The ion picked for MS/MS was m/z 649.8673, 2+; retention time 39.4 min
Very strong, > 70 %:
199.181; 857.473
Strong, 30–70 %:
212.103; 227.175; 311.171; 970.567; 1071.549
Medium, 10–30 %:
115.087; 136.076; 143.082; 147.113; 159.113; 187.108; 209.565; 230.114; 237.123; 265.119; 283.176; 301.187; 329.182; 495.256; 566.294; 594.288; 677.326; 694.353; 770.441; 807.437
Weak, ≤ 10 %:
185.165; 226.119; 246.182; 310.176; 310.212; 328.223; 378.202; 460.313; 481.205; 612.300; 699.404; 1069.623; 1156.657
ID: AASVISAN[Ammonia-loss]AATIVK
Chance of being right: 0.70
Measured neutral mass: 1297.720 Da
Explained peaks:
* 115.087 = a2
* 143.082 = b2
* 147.113 = y1
* 159.113 = SV-CO internal
* 187.108 = SV internal
* 212.103 = b3-H2O
* 230.114 = b3
* 246.182 = y2
* 301.187 = a4
* 311.171 = b4-H2O
* 329.182 = b4
* 460.313 = y4
* 699.404 = y7
* 770.441 = y8
* 857.473 = y9
* 1069.623 = y11
* 1156.657 = y12

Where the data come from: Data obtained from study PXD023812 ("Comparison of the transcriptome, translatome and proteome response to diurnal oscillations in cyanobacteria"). The sample analysed here came from Synechocystis sp. PCC 6803 substr. GT-I. Proteins were digested with trypsin. MS instrument: Q Exactive HF | fragmentation: HCD.